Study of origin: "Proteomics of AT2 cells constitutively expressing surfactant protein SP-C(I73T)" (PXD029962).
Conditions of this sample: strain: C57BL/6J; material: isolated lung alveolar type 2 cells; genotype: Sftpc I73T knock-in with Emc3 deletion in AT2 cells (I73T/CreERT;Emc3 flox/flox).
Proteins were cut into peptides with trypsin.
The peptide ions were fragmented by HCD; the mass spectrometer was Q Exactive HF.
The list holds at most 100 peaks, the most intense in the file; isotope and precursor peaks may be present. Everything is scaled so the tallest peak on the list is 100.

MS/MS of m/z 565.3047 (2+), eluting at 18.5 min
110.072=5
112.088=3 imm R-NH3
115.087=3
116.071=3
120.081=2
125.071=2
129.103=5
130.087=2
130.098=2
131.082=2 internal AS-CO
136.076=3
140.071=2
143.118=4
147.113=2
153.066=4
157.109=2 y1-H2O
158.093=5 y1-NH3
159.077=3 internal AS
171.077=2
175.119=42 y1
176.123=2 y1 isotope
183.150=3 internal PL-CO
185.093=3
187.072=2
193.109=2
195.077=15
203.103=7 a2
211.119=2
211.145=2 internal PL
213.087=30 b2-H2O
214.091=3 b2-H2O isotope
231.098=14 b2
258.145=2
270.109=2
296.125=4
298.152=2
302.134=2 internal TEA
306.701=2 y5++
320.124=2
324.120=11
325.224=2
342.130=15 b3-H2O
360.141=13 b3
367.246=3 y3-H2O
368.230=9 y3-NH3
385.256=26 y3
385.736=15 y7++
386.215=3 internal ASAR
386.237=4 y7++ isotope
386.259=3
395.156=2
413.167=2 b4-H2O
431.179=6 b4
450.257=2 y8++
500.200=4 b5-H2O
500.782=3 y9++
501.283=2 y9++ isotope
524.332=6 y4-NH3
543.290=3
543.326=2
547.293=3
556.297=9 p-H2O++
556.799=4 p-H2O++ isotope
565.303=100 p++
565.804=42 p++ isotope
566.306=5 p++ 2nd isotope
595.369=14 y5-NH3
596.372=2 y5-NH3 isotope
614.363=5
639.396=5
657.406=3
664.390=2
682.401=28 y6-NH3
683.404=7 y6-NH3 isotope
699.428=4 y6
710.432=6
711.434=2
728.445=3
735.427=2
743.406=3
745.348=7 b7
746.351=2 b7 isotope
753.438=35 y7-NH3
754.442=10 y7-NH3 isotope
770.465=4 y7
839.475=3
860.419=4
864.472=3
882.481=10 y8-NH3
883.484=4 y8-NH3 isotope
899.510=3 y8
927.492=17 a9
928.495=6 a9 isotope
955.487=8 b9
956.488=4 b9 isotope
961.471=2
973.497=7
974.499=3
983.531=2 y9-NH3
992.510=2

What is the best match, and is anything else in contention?
[Acetyl]-STEASARPLR
Reliability: 99%

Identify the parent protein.
Dynactin subunit 1 (Dctn1, O08788), residues 19 to 28.

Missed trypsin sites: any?
None.

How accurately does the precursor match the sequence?
The calculated m/z comes out at 565.3016, for an error of +5.4 ppm.